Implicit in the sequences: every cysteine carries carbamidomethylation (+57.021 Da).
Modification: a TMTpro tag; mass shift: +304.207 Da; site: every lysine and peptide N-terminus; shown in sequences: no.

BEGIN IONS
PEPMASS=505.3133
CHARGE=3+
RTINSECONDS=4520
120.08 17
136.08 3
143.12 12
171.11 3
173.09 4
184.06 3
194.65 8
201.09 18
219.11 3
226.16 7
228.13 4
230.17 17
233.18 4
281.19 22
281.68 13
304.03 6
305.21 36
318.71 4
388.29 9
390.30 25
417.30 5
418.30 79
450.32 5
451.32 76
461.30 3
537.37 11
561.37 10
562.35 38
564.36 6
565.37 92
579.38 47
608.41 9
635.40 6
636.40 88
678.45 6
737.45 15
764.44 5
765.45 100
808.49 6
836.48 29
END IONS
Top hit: LFAEAVQK
Probability correct: 0.99
Intensity explained: 88% | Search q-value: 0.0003 | Protein's organism: Rattus norvegicus | Measured neutral mass: 1512.918 Da | Order taken from the database: none
Ion assignments: 120.08 F immonium, 143.12 int. AV-CO, 171.11 int. AV, 173.09 int. AE-CO, 201.09 int. AE, 219.11 int. FA, 226.16 y(1)(2+), 228.13 int. VQ, 281.68 y(2)-NH3(2+), 305.21 cleaved tag, 390.30 a(1), 418.30 b(1), 451.32 y(1), 537.37 a(2), 561.37 y(2)-H2O, 562.35 y(2)-NH3, 565.37 b(2), 579.38 y(2), 608.41 a(3), 636.40 b(3), 678.45 y(3), 737.45 a(4), 765.45 b(4), 808.49 a(5), 836.48 b(5)

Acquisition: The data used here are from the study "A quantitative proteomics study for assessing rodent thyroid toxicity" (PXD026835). The sample under study is from Rattus norvegicus. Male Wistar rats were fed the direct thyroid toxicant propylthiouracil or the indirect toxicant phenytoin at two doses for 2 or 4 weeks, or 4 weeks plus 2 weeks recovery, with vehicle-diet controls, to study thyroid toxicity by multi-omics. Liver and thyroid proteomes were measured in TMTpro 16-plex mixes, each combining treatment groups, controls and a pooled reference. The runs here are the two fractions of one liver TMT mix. Experimental condition: strain: Wistar (RjHan:WI), male; material: liver; fraction: 1. The digest was prepared with trypsin. Acquisition: HCD on Q Exactive HF.